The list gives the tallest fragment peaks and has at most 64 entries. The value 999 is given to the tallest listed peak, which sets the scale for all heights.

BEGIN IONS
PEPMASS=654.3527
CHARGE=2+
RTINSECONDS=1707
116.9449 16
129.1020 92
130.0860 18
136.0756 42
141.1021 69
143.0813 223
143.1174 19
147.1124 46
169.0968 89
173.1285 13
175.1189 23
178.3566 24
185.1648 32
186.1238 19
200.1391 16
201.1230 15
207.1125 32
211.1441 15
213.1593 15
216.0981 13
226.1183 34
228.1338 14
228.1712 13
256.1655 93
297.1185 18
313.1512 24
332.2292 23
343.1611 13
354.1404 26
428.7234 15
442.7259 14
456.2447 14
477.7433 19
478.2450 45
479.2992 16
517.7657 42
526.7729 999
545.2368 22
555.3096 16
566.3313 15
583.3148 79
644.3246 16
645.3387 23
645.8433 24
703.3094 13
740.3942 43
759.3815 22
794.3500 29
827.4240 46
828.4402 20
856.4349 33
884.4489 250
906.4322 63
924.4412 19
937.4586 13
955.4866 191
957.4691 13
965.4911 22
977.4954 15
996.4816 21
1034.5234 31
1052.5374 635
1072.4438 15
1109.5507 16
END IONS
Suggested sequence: (+43.01)-VIPAGSSSSFGKK
Chance of being right: 0.85
Elemental formula: C57H94N16O19
Theoretical neutral mass: 1306.6881 Da
Intensity explained: 81%
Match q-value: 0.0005
Protein match: Small ribosomal subunit protein uS17z (RPS11A, P16181)
Residues: 143-155
Species: Arabidopsis thaliana
Interpreted peaks: 129.1020 y1-H2O | 130.0860 y1-NH3 | 141.1021 PA-CO internal | 143.0813 b1 | 147.1124 y1 | 169.0968 PA internal | 186.1238 GK internal | 211.1441 IP internal | 216.0981 AGS internal | 226.1183 PAG internal | 228.1712 a2 | 256.1655 b2 | 313.1512 PAGS internal | 332.2292 y3 | 442.7259 y9 2+ | 478.2450 y10 2+ | 479.2992 y4 | 517.7657 y11-H2O 2+ | 526.7729 y11 2+ | 566.3313 y5 | 583.3148 y12 2+ | 645.3387 precursor-H2O 2+ | 645.8433 precursor-NH3 2+ | 740.3942 y7 | 827.4240 y8 | 884.4489 y9 | 955.4866 y10 | 1034.5234 y11-H2O | 1052.5374 y11

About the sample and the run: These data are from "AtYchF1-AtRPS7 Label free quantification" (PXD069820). This one is from Arabidopsis thaliana. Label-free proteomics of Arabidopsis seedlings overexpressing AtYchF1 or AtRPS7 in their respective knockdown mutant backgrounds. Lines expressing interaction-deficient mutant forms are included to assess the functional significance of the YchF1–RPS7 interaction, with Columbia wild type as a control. Recorded for this sample: material: whole seedlings; time: 11 days old. Digestion enzyme: trypsin. Recorded with HCD fragmentation (instrument: Orbitrap Fusion Lumos).